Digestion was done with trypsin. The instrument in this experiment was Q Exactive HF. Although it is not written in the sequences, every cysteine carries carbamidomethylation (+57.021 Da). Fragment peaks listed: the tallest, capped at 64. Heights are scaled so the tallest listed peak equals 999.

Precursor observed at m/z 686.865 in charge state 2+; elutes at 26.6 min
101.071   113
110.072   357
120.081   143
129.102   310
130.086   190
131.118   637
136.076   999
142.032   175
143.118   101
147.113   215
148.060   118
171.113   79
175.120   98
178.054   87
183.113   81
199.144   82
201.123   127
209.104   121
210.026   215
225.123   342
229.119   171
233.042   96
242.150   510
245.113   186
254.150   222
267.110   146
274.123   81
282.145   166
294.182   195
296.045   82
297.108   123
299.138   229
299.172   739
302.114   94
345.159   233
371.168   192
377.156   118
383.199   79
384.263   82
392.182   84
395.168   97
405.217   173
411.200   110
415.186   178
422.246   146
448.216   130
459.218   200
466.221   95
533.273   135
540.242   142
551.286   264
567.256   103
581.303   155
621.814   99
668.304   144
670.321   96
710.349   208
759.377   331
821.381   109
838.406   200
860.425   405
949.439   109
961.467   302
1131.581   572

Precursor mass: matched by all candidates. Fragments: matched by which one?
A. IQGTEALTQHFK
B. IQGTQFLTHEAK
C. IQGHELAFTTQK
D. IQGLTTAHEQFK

Answer D: IQGLTTAHEQFK.

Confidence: high, 99%
Assigned peaks: 147.113 -> y1, 294.182 -> y2, 422.246 -> y3, 551.286 -> y4, 759.377 -> y6, 860.425 -> y7, 961.467 -> y8, 1131.581 -> y10, 242.150 -> b2, 299.172 -> b3, 129.102 -> y1-H2O, 130.086 -> y1-NH3, 405.217 -> y3-NH3, 533.273 -> y4-H2O, 621.814 -> y11-NH3++, 225.123 -> b2-NH3, 282.145 -> b3-NH3, 143.118 -> internal GL-CO, 171.113 -> internal GL, 209.104 -> internal AH, 267.110 -> internal HE, 377.156 -> internal HEQ-H2O, 395.168 -> internal HEQ, 411.200 -> internal TTAH, 101.071 -> imm(Q), 110.072 -> imm(H), 120.081 -> imm(F)